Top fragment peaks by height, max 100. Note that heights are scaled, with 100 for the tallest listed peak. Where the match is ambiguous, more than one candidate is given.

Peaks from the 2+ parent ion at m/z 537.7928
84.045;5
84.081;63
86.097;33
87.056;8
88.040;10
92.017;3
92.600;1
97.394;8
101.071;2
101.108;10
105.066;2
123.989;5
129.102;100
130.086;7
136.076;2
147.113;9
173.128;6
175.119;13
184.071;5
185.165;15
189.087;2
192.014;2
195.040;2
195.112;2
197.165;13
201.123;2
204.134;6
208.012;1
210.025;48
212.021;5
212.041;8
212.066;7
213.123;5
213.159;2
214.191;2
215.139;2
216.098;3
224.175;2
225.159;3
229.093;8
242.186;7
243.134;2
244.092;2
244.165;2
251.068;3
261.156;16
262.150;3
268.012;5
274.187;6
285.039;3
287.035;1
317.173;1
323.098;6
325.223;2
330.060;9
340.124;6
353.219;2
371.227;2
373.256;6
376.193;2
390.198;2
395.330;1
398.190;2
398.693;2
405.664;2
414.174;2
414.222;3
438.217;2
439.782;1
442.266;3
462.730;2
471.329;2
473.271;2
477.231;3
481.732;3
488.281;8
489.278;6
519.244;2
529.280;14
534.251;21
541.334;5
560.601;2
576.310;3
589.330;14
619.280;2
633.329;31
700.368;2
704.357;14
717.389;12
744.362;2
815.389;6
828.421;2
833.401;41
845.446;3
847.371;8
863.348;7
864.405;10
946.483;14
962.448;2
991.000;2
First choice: KIEAVGSEGGK [0.99]
Precursor error: -0.6 ppm | Share of listed intensity explained: 50% | Cleavages seen: 10 of 10 | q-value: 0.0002 | From protein: Peptidyl-prolyl cis-trans isomerase (PLOB_00030013, A0ABN8NWU6) | Location: 180-190 | Organism: Porites lobata | Stretches of unproven order: none
Identified fragments:
- 84.045: imm(E-H2O)
- 84.081: imm(K-NH3)
- 86.097: imm(L/I)
- 101.108: a(1)+
- 129.102: y(1)-H2O+
- 130.086: y(1)-NH3+
- 147.113: y(1)+
- 204.134: y(2)+
- 214.191: a(2)+
- 224.175: b(2)-H2O+
- 225.159: b(2)-NH3+
- 242.186: b(2)+
- 244.092: int(EGG)
- 261.156: y(3)+
- 353.219: b(3)-H2O+
- 371.227: b(3)+
- 390.198: y(4)+
- 442.266: b(4)+
- 477.231: y(5)+
- 529.280: parent-NH3++
- 534.251: y(6)+
- 541.334: b(5)+
- 704.357: y(8)+
- 815.389: y(9)-H2O+
- 833.401: y(9)+
- 946.483: y(10)+

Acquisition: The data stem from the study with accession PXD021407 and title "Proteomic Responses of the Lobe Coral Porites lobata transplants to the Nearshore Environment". Source species: Porites lobata. Recorded for this sample: material: coral fragment; extract: host S9 post-mitochondrial protein fraction, tryptic digest. Cleavage enzyme: trypsin. Run on Q Exactive, fragmented with HCD.